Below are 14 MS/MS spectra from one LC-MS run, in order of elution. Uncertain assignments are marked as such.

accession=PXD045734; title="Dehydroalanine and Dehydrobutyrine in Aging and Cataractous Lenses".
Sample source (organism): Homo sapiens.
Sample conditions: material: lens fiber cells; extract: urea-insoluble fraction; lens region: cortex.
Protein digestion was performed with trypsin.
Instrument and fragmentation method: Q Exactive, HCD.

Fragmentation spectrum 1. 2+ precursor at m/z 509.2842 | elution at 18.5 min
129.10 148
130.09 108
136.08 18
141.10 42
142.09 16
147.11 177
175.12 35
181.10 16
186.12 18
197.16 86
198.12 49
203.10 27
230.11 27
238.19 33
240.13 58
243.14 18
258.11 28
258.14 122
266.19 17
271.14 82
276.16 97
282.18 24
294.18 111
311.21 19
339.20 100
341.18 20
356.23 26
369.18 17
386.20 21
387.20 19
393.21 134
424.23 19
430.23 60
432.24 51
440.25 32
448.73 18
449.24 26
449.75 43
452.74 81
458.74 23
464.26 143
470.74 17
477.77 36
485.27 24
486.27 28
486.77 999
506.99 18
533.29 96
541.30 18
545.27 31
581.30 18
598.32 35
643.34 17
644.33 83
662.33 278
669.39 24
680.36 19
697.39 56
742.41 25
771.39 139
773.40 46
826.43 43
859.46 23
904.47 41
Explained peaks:
m/z 147.11: y(1) +K
m/z 276.16: y(2) +E
m/z 432.24: y(4) +GV
m/z 533.29: y(5) +T
m/z 662.33: y(6) +E
m/z 356.23: b(3) +NLK
m/z 485.27: b(4) +E
m/z 643.34: b(6) +TG
m/z 742.41: b(7) +V
m/z 129.10: y(1)-H2O
m/z 130.09: y(1)-NH3
m/z 258.14: y(2)-H2O
m/z 644.33: y(6)-H2O
m/z 339.20: b(3)-NH3
Best hit: NLKETGVEK
Confidence: 95%
Other possibilities: none in contention
Protein: Beta-crystallin B2 (CRYBB2, P43320) | Protein positions: 40-48 | Peptide ends: one end was not made by the enzyme

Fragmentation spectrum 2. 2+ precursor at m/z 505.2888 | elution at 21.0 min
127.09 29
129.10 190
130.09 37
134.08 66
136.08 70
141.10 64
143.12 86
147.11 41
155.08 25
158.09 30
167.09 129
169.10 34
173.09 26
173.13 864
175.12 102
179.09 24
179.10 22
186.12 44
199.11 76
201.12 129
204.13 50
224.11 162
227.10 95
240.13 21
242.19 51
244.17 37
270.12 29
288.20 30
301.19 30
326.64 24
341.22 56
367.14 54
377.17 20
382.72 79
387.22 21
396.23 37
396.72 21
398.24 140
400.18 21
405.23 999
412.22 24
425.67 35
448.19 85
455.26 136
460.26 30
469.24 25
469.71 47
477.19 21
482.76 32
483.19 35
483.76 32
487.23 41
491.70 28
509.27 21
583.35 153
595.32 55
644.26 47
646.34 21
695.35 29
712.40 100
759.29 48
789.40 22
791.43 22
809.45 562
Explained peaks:
m/z 147.11: y(1) +K
m/z 244.17: y(2) +P
m/z 341.22: y(3) +P
m/z 398.24: y(4) +G
m/z 583.35: y(5) +K(cam)
m/z 712.40: y(6) +E
m/z 809.45: y(7) +P
m/z 405.23: y(7)++
m/z 201.12: b(2) +SL
m/z 129.10: y(1)-H2O
m/z 130.09: y(1)-NH3
m/z 791.43: y(7)-H2O
m/z 396.23: y(7)-H2O++
m/z 173.13: a(2)
m/z 127.09: GP-CO internal
m/z 155.08: GP internal
m/z 199.11: PE-CO internal
m/z 227.10: PE internal
m/z 412.22: PEK(cam) internal
m/z 469.24: PEK(cam)G internal
Best hit: SLPEK(cam)GPPK
Confidence: 65%
Other possibilities: none in contention

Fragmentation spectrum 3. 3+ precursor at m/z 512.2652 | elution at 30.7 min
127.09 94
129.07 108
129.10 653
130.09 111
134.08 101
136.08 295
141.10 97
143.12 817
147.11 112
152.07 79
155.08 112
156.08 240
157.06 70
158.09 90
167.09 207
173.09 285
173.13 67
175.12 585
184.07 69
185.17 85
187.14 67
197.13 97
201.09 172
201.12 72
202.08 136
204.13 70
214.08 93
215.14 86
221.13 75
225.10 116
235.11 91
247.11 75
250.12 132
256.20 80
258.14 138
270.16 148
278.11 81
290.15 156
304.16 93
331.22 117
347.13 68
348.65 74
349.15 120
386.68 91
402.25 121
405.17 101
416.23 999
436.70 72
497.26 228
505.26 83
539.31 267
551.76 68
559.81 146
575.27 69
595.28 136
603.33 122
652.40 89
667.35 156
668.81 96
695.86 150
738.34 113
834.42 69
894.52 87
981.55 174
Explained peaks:
m/z 175.12: y(1) +R
m/z 402.25: y(3) +NL
m/z 539.31: y(4) +H
m/z 270.16: y(4)++
m/z 652.40: y(5) +I
m/z 894.52: y(7) +EL
m/z 981.55: y(8) +S
m/z 559.81: y(9)++ +H
m/z 603.33: y(10)++ +S
m/z 667.35: y(12)++ +GA
m/z 695.86: y(13)++ +G
m/z 202.08: b(2) +(cam)-SG
m/z 158.09: y(1)-NH3
m/z 184.07: b(2)-H2O
Best hit: (cam)-SGGASHSELIHNLR
Confidence: 65%
Other possibilities: none in contention

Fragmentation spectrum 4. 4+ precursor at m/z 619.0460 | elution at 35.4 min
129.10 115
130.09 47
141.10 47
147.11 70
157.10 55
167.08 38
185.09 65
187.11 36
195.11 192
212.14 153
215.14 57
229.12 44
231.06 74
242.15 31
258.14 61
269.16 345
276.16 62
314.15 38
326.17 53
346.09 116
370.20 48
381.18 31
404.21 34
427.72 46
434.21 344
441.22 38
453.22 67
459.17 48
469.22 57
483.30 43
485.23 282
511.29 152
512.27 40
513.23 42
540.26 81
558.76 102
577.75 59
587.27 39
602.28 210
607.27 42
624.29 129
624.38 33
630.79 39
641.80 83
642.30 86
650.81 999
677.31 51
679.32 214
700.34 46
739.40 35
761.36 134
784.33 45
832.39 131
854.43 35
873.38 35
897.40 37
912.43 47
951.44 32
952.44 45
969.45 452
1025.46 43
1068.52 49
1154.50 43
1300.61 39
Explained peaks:
m/z 147.11: y(1) +K
m/z 276.16: y(2) +E
m/z 404.21: y(3) +Q
m/z 761.36: y(6) +HGY
m/z 381.18: y(6)++
m/z 832.39: y(7) +A
m/z 969.45: y(8) +H
m/z 485.23: y(8)++
m/z 558.76: y(9)++ +F
m/z 602.28: y(10)++ +S
m/z 1300.61: y(11) +P
m/z 650.81: y(11)++
m/z 434.21: y(11)+++
m/z 700.34: y(12)++ +V
m/z 587.27: b(9)++
m/z 679.32: b(11)++ +PS
m/z 129.10: y(1)-H2O
m/z 130.09: y(1)-NH3
m/z 258.14: y(2)-H2O
m/z 607.27: y(5)-NH3
m/z 951.44: y(8)-H2O
m/z 641.80: y(11)-H2O++
m/z 215.14: a(1)
m/z 157.10: PS-CO internal
m/z 167.08: PS-H2O internal
m/z 185.09: PS internal
m/z 229.12: ID internal
m/z 231.06: DD internal
m/z 346.09: DDD internal
m/z 459.17: IDDD internal
m/z 469.22: PSFH internal
m/z 540.26: PSFHA internal
m/z 677.31: PSFHAH internal
m/z 642.30: y(11)-H2O++ iso1
Best hit: K(glut)MEIIDDDVPSFHAHGYQEK
Confidence: 70%
Other possibilities: none in contention

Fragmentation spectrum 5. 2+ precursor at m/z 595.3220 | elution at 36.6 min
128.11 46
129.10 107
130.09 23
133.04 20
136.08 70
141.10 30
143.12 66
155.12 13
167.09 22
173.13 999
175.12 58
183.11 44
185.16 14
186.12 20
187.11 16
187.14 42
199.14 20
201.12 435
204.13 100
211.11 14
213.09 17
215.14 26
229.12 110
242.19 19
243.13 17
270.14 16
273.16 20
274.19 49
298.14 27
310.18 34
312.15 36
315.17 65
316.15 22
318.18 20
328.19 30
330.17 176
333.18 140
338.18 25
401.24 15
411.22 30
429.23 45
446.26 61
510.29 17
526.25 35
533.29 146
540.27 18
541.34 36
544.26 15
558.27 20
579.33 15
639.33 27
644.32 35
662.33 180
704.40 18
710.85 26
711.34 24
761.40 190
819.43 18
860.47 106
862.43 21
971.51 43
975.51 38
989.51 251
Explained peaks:
m/z 204.13: y(1) +K(cam)
m/z 333.18: y(2) +E
m/z 446.26: y(3) +I
m/z 533.29: y(4) +S
m/z 662.33: y(5) +E
m/z 761.40: y(6) +V
m/z 860.47: y(7) +V
m/z 989.51: y(8) +E
m/z 201.12: b(2) +TV
m/z 330.17: b(3) +E
m/z 429.23: b(4) +V
m/z 186.12: y(1)-H2O
m/z 187.11: y(1)-NH3
m/z 315.17: y(2)-H2O
m/z 316.15: y(2)-NH3
m/z 644.32: y(5)-H2O
m/z 971.51: y(8)-H2O
m/z 183.11: b(2)-H2O
m/z 312.15: b(3)-H2O
m/z 411.22: b(4)-H2O
m/z 510.29: b(5)-H2O
m/z 639.33: b(6)-H2O
m/z 173.13: a(2)
m/z 401.24: a(4)
m/z 199.14: VV internal
m/z 211.11: VE-H2O internal
m/z 215.14: IE-CO internal
m/z 229.12: VE internal
m/z 243.13: IE internal
m/z 310.18: VEV-H2O internal
m/z 328.19: VEV internal
Best hit: TVEVVESIEK(cam)
Confidence: 60%
Other possibilities: TVEVVESIE(cam)K, probability 15%

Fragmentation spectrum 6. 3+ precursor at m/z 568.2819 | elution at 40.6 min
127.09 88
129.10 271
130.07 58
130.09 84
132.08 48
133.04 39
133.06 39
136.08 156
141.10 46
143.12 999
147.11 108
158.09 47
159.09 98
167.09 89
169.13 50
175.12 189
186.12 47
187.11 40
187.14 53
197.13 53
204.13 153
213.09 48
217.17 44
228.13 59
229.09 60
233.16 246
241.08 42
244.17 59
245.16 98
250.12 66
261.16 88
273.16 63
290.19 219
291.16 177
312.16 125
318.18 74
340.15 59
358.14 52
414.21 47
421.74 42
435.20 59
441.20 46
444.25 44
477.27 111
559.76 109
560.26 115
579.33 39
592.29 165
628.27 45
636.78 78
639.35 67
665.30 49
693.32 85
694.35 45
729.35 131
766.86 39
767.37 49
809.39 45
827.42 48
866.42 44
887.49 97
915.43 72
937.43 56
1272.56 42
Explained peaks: none
Best hit: unassigned

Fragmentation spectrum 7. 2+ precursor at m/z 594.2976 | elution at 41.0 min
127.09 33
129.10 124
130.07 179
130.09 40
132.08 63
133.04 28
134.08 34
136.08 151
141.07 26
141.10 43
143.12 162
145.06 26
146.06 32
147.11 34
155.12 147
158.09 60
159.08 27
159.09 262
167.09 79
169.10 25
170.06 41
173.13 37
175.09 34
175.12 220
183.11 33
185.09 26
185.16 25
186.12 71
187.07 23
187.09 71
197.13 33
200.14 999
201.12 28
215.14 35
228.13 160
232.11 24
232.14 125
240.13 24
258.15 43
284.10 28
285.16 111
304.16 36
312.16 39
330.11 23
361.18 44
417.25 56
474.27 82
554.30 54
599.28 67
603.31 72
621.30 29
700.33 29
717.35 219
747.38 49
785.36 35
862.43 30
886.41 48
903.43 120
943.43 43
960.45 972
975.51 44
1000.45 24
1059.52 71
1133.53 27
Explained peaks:
m/z 175.12: y(1) +R
m/z 232.14: y(2) +G
m/z 361.18: y(3) +E
m/z 474.27: y(4) +L
m/z 603.31: y(5) +E
m/z 717.35: y(6) +N
m/z 903.43: y(7) +W
m/z 960.45: y(8) +G
m/z 1059.52: y(9) +V
m/z 228.13: b(2) +(cam)-AV
m/z 285.16: b(3) +G
m/z 158.09: y(1)-NH3
m/z 700.33: y(6)-NH3
m/z 886.41: y(7)-NH3
m/z 943.43: y(8)-NH3
m/z 200.14: a(2)
m/z 159.08: EG-CO internal
m/z 187.07: EG internal
m/z 159.09: immonium W
Best hit: (cam)-AVGWNELEGR
Confidence: 85%
Other possibilities: none in contention
Protein: Pterin-4-alpha-carbinolamine dehydratase (PCBD1, P61457) | Protein positions: 22-31

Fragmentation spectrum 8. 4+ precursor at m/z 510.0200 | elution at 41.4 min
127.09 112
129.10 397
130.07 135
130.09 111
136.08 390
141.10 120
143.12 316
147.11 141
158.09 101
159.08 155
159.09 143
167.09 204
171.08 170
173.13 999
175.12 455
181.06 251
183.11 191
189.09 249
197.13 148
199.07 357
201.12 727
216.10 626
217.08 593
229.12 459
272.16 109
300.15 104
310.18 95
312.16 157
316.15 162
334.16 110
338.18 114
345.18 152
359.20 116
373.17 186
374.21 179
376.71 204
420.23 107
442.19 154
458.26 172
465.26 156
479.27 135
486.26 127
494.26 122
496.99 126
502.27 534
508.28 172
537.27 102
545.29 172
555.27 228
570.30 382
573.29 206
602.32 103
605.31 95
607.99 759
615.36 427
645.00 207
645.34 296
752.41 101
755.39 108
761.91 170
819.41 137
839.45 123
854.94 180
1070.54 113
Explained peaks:
m/z 175.12: y(1) +R
m/z 374.21: y(3) +AQ
m/z 502.27: y(4) +Q
m/z 615.36: y(5) +L
m/z 752.41: y(6) +H
m/z 376.71: y(6)++
m/z 839.45: y(7) +S
m/z 420.23: y(7)++
m/z 465.26: y(12)+++
m/z 761.91: y(13)++ +E
m/z 508.28: y(13)+++
m/z 854.94: y(14)++ +E(cam)
m/z 570.30: y(14)+++
m/z 607.99: y(15)+++ +L
m/z 216.10: b(2) +SQ
m/z 158.09: y(1)-NH3
m/z 199.07: b(2)-NH3
m/z 312.16: b(3)-NH3
m/z 338.18: LSH internal
Best hit: SQLE(cam)EGREVLSHLQAQR
Confidence: 60%
Other possibilities: SQLEEGRE(cam)VLSHLQAQR, probability 5%; SQLEE(cam)GREVLSHLQAQR, probability 5%

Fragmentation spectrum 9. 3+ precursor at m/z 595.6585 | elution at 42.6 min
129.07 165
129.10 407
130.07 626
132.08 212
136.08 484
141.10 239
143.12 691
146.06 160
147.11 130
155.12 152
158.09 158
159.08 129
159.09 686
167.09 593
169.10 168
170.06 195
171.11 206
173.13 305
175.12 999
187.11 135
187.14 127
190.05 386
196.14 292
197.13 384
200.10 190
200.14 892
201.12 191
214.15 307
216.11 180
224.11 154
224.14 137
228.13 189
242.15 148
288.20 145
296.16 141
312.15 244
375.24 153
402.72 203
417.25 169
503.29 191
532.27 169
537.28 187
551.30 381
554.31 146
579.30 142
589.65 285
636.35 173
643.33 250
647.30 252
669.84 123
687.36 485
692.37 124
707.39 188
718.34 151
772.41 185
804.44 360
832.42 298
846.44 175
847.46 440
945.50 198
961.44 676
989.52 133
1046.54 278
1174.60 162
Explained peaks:
m/z 175.12: y(1) +R
m/z 532.27: y(4) +ELD
m/z 832.42: y(6) +K(cm)N
m/z 945.50: y(7) +L
m/z 1046.54: y(8) +T
m/z 1174.60: y(9) +Q
m/z 687.36: y(11)++ +AQ
m/z 772.41: y(13)++ +AV
m/z 242.15: b(2) +QL
m/z 158.09: y(1)-NH3
m/z 579.30: y(9)-NH3++
m/z 643.33: y(10)-NH3++
m/z 224.14: b(2)-H2O
m/z 296.16: b(3)-NH3
m/z 214.15: a(2)
m/z 589.65: p-H2O+++
Best hit: QLAVAQQTLK(cm)NELDR
Confidence: 75%
Other possibilities: none in contention

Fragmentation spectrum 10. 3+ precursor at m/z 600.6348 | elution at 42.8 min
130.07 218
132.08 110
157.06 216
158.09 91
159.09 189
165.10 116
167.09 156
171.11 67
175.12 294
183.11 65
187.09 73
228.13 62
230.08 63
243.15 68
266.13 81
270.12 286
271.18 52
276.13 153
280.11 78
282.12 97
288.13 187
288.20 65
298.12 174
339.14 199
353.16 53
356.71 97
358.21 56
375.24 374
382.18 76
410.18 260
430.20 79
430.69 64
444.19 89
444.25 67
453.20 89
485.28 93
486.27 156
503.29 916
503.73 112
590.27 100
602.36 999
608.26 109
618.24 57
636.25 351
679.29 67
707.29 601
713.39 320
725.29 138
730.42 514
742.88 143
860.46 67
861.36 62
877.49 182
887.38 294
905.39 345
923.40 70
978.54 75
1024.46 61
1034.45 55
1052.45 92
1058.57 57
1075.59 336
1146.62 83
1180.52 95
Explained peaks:
m/z 175.12: y(1) +R
m/z 288.20: y(2) +I
m/z 375.24: y(3) +S
m/z 503.29: y(4) +Q
m/z 602.36: y(5) +V
m/z 730.42: y(6) +Q
m/z 877.49: y(7) +F
m/z 978.54: y(8) +T
m/z 1075.59: y(9) +P
m/z 1146.62: y(10) +A
m/z 742.88: y(13)++ +GSH(cam)
m/z 923.40: b(8)
m/z 158.09: y(1)-NH3
m/z 271.18: y(2)-NH3
m/z 358.21: y(3)-NH3
m/z 485.28: y(4)-H2O
m/z 486.27: y(4)-NH3
m/z 243.15: y(4)-H2O++
m/z 713.39: y(6)-NH3
m/z 356.71: y(6)-H2O++
m/z 860.46: y(7)-NH3
m/z 1058.57: y(9)-NH3
m/z 298.12: b(2)-H2O
m/z 636.25: b(5)-H2O
m/z 707.29: b(6)-H2O
m/z 905.39: b(8)-H2O
m/z 453.20: b(8)-H2O++
m/z 1052.45: b(9)-H2O
m/z 1180.52: b(10)-H2O
m/z 288.13: a(2)
m/z 228.13: QV internal
m/z 266.13: H(cam)A internal
m/z 276.13: FQ internal
m/z 282.12: SH(cam) internal
m/z 339.14: GSH(cam) internal
m/z 353.16: SH(cam)A internal
m/z 410.18: GSH(cam)A internal
m/z 159.09: immonium W
Best hit: EWGSH(cam)APTFQVQSIR
Confidence: 70%
Other possibilities: none in contention

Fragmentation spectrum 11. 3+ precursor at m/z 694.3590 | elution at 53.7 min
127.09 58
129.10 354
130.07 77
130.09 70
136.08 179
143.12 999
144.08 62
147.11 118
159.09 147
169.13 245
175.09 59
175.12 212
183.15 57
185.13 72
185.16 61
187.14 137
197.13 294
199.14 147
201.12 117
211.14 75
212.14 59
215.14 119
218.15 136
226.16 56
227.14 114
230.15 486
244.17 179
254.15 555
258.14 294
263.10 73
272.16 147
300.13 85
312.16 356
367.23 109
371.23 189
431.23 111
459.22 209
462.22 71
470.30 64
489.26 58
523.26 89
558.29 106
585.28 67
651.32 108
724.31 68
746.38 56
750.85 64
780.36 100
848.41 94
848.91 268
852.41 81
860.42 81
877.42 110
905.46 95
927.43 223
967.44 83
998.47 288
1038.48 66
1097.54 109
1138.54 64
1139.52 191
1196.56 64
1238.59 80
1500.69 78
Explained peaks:
m/z 147.11: y(1) +K
m/z 218.15: y(2) +A
m/z 1196.56: y(10)
m/z 877.42: y(15)++
m/z 585.28: y(15)+++
m/z 215.14: b(2) +IT
m/z 129.10: y(1)-H2O
m/z 130.09: y(1)-NH3
m/z 201.12: y(2)-NH3
m/z 197.13: b(2)-H2O
m/z 187.14: a(2)
Best hit: ITLPVDFVTADK(cm)FDENAK
Confidence: 30%
Other possibilities: none in contention

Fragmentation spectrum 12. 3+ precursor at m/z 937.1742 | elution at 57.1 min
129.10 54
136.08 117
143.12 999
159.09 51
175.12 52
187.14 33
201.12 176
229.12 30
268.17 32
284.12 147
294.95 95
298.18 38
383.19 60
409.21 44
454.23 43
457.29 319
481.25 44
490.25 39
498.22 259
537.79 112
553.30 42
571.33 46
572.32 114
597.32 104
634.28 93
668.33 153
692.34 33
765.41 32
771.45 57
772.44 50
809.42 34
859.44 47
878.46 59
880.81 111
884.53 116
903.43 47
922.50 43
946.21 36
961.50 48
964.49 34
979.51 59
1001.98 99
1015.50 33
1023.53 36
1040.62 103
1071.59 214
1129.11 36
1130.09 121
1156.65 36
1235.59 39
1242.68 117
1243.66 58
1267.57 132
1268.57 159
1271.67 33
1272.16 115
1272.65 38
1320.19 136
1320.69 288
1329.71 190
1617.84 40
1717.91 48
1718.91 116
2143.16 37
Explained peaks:
m/z 457.29: y(4)
m/z 571.33: y(5) +N
m/z 771.45: y(7) +TV
m/z 884.53: y(8) +L
m/z 1040.62: y(10) +GV
m/z 1242.68: y(12) +SD
m/z 1329.71: y(13) +S
m/z 765.41: y(15)++ +SL
m/z 1717.91: y(17) +TS
m/z 1071.59: y(21)++
m/z 1129.11: y(22)++ +D
m/z 1271.67: y(25)++ +ADV
m/z 1320.19: y(26)++ +P
m/z 268.17: b(2) +(cam)-IP
m/z 454.23: b(4) +AD
m/z 553.30: b(5) +V
m/z 668.33: b(6) +D
m/z 878.46: b(8) +PL
m/z 979.51: b(9) +T
m/z 129.10: y(1)-H2O
m/z 961.50: b(9)-H2O
m/z 143.12: a(1)
m/z 201.12: SL internal
m/z 284.12: PAD internal
m/z 383.19: PADV internal
m/z 498.22: PADVD internal
m/z 1320.69: y(26)++ iso1
Best hit: (cam)-IPADVDPLTITSSLSSDGVLTVNGPRK
Confidence: 85%
Other possibilities: none in contention
Protein: Alpha-crystallin B chain (CRYAB, P02511) | Protein positions: 124-150

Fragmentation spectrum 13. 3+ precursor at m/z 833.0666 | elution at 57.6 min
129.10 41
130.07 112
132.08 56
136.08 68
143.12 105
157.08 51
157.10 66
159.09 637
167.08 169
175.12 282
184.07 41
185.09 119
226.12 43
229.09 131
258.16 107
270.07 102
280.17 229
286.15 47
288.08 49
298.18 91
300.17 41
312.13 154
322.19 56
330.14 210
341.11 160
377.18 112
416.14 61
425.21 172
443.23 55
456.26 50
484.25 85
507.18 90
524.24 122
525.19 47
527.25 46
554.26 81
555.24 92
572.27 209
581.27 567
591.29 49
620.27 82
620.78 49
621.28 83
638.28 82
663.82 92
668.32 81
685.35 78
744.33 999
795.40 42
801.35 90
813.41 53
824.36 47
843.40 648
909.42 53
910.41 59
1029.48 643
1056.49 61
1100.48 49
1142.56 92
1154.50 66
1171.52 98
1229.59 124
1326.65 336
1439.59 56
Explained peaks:
m/z 175.12: y(1) +R
m/z 377.18: y(3) +SD
m/z 524.24: y(4) +F
m/z 581.27: y(5) +G
m/z 744.33: y(6) +Y
m/z 843.40: y(7) +V
m/z 1029.48: y(8) +W
m/z 1142.56: y(9) +L
m/z 1229.59: y(10) +S
m/z 1326.65: y(11) +P
m/z 663.82: y(11)++
m/z 229.09: b(2) +(cam)-GN
m/z 330.14: b(3) +T
m/z 443.23: b(4) +I
m/z 572.27: b(5) +E
m/z 685.35: b(6) +I
m/z 813.41: b(7) +Q
m/z 1100.48: b(10) +GDD
m/z 1171.52: b(11) +A
m/z 312.13: b(3)-H2O
m/z 425.21: b(4)-H2O
m/z 554.26: b(5)-H2O
m/z 555.24: b(5)-NH3
m/z 668.32: b(6)-NH3
m/z 795.40: b(7)-H2O
m/z 1154.50: b(11)-NH3
m/z 157.10: PS-CO internal
m/z 167.08: PS-H2O internal
m/z 185.09: PS internal
m/z 258.16: WV-CO internal
m/z 280.17: PSL-H2O internal
m/z 286.15: WV internal
m/z 288.08: GDD internal
m/z 298.18: PSL internal
m/z 300.17: LW internal
m/z 416.14: QGDD internal
m/z 484.25: PSLW internal
m/z 136.08: immonium Y
m/z 159.09: immonium W
Best hit: (cam)-GNTIEIQGDDAPSLWVYGFSDR
Confidence: 50%
Other possibilities: none in contention

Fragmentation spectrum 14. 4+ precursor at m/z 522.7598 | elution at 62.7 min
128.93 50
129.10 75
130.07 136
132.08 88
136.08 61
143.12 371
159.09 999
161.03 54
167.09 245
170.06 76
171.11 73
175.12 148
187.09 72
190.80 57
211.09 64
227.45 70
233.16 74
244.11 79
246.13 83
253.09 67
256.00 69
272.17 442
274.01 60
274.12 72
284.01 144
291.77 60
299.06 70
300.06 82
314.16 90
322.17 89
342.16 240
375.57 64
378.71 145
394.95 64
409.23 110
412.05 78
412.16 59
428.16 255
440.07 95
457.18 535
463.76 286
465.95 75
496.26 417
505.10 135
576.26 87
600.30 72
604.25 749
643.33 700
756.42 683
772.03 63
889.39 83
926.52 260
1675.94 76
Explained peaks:
m/z 175.12: y(1) +R
m/z 272.17: y(2) +P
m/z 409.23: y(3) +H
m/z 496.26: y(4) +S
m/z 643.33: y(5) +F
m/z 322.17: y(5)++
m/z 756.42: y(6) +L
m/z 378.71: y(6)++
m/z 926.52: y(8) +GI
m/z 463.76: y(8)++
m/z 342.16: b(2) +(cam)-FH
m/z 457.18: b(3) +D
m/z 604.25: b(4) +F
m/z 889.39: b(7) +LGD
m/z 314.16: a(2)
m/z 576.26: a(4)
m/z 143.12: LG-CO internal
m/z 171.11: LG internal
m/z 244.11: WG internal
m/z 246.13: SW-CO internal
m/z 253.09: HD internal
m/z 274.12: SW internal
m/z 159.09: immonium W
Best hit: (cam)-FHDFLGDSWGILFSHPR
Confidence: 60%
Other possibilities: FH(cam)DFLGDSWGILFSHPR, probability 15%